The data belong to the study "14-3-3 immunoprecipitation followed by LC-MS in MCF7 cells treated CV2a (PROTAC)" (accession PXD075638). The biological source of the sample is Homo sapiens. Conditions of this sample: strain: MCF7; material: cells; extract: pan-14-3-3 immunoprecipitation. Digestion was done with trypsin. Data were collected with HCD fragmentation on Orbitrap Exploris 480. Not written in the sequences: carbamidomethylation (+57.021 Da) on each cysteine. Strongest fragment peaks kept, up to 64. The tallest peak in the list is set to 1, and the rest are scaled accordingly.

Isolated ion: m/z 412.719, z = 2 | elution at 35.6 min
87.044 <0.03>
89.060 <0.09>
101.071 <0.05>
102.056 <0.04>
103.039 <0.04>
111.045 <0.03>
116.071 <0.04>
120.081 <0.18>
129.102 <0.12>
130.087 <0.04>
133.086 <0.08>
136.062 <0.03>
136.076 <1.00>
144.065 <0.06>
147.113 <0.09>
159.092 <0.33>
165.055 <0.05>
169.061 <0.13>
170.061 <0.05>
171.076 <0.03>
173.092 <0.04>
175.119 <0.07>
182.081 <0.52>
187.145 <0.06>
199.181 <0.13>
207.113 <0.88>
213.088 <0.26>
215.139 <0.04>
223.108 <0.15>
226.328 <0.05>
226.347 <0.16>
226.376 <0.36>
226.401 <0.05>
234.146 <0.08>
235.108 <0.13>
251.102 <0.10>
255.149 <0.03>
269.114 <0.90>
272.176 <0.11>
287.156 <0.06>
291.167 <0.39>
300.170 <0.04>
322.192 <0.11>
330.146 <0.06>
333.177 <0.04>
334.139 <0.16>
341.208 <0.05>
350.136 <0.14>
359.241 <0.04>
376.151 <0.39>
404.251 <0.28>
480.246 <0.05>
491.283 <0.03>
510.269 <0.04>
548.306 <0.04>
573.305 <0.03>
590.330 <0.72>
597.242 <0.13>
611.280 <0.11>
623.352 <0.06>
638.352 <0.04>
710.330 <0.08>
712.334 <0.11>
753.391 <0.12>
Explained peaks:
| m/z | ion |
|---|---|
| 129.102 | y1-H2O |
| 130.087 | y1-NH3 |
| 136.076 | immonium Y |
| 147.113 | y1 |
| 159.092 | immonium W |
| 207.113 | a2 |
| 234.146 | y2 |
| 235.108 | b2 |
| 272.176 | internal-WL-CO |
| 287.156 | y5-NH3++ |
| 291.167 | y3 |
| 300.170 | internal-WL |
| 404.251 | y4 |
| 573.305 | y5-NH3 |
| 590.330 | y5 |
| 753.391 | y6 |
Assignment: AYWLGSK
How sure: 99%
Theoretical neutral mass: 823.4228 Da; Intensity explained: 45%; Protein: Unconventional myosin-Ib (MYO1B, O43795); Peptide ends: one end was not made by the enzyme; Stretches of unproven order: none